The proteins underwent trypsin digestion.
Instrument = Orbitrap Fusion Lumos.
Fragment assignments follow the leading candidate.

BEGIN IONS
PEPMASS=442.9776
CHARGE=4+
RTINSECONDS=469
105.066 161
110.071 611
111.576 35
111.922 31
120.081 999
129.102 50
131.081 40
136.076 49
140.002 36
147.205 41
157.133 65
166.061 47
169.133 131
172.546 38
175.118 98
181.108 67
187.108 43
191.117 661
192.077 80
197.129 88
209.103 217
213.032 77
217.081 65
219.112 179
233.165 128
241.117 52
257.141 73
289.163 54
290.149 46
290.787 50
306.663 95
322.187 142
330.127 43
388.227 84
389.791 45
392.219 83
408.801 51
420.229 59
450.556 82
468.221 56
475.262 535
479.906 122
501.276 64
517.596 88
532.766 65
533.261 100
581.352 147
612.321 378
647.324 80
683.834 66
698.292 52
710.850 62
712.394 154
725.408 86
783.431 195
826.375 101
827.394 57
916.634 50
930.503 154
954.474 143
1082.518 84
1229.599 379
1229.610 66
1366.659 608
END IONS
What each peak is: 175.12 y1, 289.16 y2, 388.23 y3, 475.26 y4, 612.32 y5, 306.66 y5(2+), 725.41 y6, 420.23 y7(2+), 954.47 y8, 1082.52 y9, 1229.60 y10, 1366.66 y11, 683.83 y11(2+), 479.91 y12(3+), 517.60 y13(3+), 219.11 b2, 532.77 y9-18(2+), 533.26 y9-17(2+), 710.85 y12-17(2+), 191.12 a2, 181.11 internal-AH-28, 187.11 internal-SV, 209.10 internal-AH, 322.19 internal-IAH, 110.07 imm. H, 120.08 imm. F
Possible peptides:
1. AFIAHFQDNLHSVNR (0.99)
PTMs: none
Molecular formula: C79H117N25O22
Precursor mass error: +0.4 ppm
Backbone bonds with an ion: 13 of 14
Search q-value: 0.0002
Order not fixed by the main ion series: A1-F2